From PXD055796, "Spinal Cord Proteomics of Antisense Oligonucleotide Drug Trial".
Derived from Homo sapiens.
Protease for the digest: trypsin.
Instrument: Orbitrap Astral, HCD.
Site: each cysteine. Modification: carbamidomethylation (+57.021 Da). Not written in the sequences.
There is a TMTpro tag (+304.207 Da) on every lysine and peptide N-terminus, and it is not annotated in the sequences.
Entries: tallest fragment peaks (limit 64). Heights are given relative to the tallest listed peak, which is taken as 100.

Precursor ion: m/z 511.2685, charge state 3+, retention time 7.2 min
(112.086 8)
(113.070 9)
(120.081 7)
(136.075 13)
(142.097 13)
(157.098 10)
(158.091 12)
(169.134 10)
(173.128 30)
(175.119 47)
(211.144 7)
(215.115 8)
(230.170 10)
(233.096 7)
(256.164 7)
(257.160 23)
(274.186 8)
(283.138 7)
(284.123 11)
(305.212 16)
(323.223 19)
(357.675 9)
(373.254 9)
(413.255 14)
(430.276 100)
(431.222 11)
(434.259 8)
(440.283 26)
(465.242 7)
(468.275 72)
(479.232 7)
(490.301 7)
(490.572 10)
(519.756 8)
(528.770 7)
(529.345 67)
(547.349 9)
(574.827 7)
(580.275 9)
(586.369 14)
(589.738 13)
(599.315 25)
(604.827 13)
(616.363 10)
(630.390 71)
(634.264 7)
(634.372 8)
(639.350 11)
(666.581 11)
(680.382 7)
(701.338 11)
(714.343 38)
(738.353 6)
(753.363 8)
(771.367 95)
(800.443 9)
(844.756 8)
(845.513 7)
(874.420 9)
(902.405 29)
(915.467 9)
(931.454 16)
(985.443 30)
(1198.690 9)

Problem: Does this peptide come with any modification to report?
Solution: Modifications to report: none.

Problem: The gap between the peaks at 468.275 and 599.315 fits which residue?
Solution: The peaks are 131.040 apart, matching methionine (M) with residue mass 131.040.

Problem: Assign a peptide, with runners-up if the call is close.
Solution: YMDGMTVGVVR - 99%

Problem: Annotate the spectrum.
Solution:
112.086 Imm-R-17
136.075 Imm-Y
157.098 internal VG
158.091 y1-17
175.119 y1
233.096 internal MT
256.164 internal VGV
257.160 y2-17
274.186 y2
305.212 cleaved tag
373.254 y3
430.276 y4
440.283 a1
468.275 b1
529.345 y5
599.315 b2
630.390 y6
714.343 b3
771.367 b4
800.443 y8-18
902.405 b5
915.467 y9-18
985.443 b6-18

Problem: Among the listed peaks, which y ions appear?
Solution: y1, y2, y3, y4, y5 and y6.

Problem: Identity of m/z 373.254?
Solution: The peak at m/z 373.254 belongs to y3, i.e. the last 3 residues (VVR), charge 1+.